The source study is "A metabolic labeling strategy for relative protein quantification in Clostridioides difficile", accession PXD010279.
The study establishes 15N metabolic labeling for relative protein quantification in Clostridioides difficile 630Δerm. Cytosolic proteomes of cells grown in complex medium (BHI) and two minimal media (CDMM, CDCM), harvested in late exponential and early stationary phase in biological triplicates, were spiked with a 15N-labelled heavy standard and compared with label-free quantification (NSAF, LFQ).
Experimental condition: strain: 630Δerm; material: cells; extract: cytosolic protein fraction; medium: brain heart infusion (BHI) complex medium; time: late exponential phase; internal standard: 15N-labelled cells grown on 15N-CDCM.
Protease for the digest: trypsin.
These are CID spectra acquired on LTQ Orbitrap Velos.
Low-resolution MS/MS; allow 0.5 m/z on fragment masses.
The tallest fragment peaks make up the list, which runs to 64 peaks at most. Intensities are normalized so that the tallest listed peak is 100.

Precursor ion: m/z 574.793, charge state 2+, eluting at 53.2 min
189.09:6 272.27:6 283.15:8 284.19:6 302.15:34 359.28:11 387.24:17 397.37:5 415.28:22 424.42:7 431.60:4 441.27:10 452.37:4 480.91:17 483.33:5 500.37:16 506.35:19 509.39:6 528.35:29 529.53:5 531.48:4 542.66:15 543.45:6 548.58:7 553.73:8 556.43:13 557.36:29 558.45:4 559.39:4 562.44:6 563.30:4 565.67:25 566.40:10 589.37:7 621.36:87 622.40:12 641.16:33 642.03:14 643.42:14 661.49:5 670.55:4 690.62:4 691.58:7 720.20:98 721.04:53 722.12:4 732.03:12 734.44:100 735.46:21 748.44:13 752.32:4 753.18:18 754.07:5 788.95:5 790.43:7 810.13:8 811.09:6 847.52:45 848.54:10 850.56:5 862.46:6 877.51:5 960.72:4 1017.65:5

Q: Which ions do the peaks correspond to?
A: 272.27 y2 | 359.28 y3 | 506.35 y4 | 621.36 y5 | 734.44 y6 | 847.52 y7 | 424.42 y7++ | 960.72 y8 | 480.91 y8++ | 1017.65 y9 | 509.39 y9++ | 189.09 b2 | 302.15 b3 | 415.28 b4 | 528.35 b5 | 643.42 b6 | 790.43 b7 | 877.51 b8 | 397.37 b4-H2O | 387.24 a4 | 500.37 a5 or y9-H2O++ | 565.67 precursor-H2O++ | 529.53 b5 isotope | 622.40 y5 isotope | 735.46 y6 isotope | 848.54 y7 isotope

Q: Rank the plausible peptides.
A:
1) MGLLLDM(+15.99)SPR (firm, 99%)

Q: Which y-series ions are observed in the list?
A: y2, y3, y4, y5, y6, y7, y8 and y9.

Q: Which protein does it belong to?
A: DNA-directed RNA polymerase subunit beta' (rpoC, Q18CF3), residues 114 to 123.

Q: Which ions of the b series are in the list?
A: b2, b3, b4, b5, b6, b7 and b8.

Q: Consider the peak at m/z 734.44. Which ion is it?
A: At m/z 734.44: y6, corresponding to the last 6 residues (LDMSPR), charge 1+.